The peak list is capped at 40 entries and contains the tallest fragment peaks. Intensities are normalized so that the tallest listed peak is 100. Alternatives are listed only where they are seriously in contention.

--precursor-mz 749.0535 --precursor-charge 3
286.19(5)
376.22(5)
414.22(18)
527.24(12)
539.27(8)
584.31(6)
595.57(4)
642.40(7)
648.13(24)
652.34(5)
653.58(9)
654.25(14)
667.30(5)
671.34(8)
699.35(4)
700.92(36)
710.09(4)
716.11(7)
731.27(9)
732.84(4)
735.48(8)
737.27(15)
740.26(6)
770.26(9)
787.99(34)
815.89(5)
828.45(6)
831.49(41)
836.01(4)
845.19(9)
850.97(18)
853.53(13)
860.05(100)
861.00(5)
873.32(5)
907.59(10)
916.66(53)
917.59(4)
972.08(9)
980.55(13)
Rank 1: VWQLGSSSPNFTLEGHEK(+229.16) 99%
PTMs: a TMT 6/10/11-plex tag on K18; Theoretical neutral mass: 2244.1378 Da; Mass error: +0.4 ppm; Matched intensity: 72%; Bonds covered: 11 of 17; Organism: Homo sapiens; Order not shown by the fragments: V1-W2, N10-L13, H16-E17
Matched peaks:
286.19 → b2
376.22 → y1
414.22 → b3
527.24 → b4
584.31 → b5
642.40 → y3
652.34 → y9^2+
654.25 → y16^3+ or b6-NH3
671.34 → b6
699.35 → y4
700.92 → y10^2+
735.48 → y11-H2O^2+
787.99 → y12^2+
828.45 → y5
831.49 → y13^2+
850.97 → y14-H2O^2+
860.05 → y14^2+
907.59 → y15-H2O^2+
916.66 → y15^2+
980.55 → y16^2+

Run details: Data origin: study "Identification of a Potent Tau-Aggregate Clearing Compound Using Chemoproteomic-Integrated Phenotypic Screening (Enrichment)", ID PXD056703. The sample originates from Homo sapiens. The sample: strain: SH-SY5Y; material: cell lysate; extract: streptavidin enrichment of probe-labelled proteins. The proteins underwent trypsin digestion. The instrument in this experiment was Orbitrap Fusion Lumos; ions were fragmented by CID. The fragment scans are low resolution (about ±0.5 m/z).